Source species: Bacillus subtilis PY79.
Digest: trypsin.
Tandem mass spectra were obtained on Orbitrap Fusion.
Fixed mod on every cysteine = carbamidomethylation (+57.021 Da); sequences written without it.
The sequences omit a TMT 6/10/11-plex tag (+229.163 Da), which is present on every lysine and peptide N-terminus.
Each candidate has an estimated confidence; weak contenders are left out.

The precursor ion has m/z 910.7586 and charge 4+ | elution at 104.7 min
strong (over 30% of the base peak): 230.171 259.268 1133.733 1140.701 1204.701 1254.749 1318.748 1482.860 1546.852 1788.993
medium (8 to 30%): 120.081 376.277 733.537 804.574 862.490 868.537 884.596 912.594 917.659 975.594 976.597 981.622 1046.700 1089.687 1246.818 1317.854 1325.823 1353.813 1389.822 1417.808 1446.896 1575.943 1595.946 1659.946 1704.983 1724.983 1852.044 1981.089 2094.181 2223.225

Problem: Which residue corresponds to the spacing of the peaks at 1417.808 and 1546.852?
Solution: The residue matching the gap of 129.044 is glutamate (E), residue mass 129.043.

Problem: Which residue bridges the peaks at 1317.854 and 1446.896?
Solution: Gap 129.042: glutamate (E), residue mass 129.043.

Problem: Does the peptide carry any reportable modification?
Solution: Yes, record oxidation on M2.

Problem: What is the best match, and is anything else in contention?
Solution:
- KM[Oxidation]LELDNVELEFEEEALSEIAKK	secure

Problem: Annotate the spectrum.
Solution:
120.08 imm. F
230.17 tag ion
376.28 y1
733.54 y2
804.57 y3
912.59 b4-CH4SO
917.66 y4
976.60 b4
1046.70 y5
1089.69 b5
1133.73 y6
1140.70 b6-CH4SO
1204.70 b6
1246.82 y7
1254.75 b7-CH4SO
1317.85 y8
1318.75 b7
1353.81 b8-CH4SO
1389.82 a8
1417.81 b8
1446.90 y9
1482.86 b9-CH4SO
1546.85 b9
1575.94 y10
1595.95 b10-CH4SO
1659.95 b10
1704.98 y11
1724.98 b11-CH4SO
1788.99 b11
1852.04 y12
1981.09 y13
2094.18 y14
2223.23 y15

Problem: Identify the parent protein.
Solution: ATP-dependent Clp protease ATP-binding subunit ClpX (clpX, P50866), residues 333 to 355.

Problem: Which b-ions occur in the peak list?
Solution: b4, b5, b6, b7, b8, b9, b10 and b11.

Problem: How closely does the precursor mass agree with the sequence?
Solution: Taking 910.7608 as the calculated m/z, the error equals -2.4 ppm.

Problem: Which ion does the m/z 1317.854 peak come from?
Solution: m/z 1317.854: y8, the last 8 residues (ALSEIAKK), charge 1+.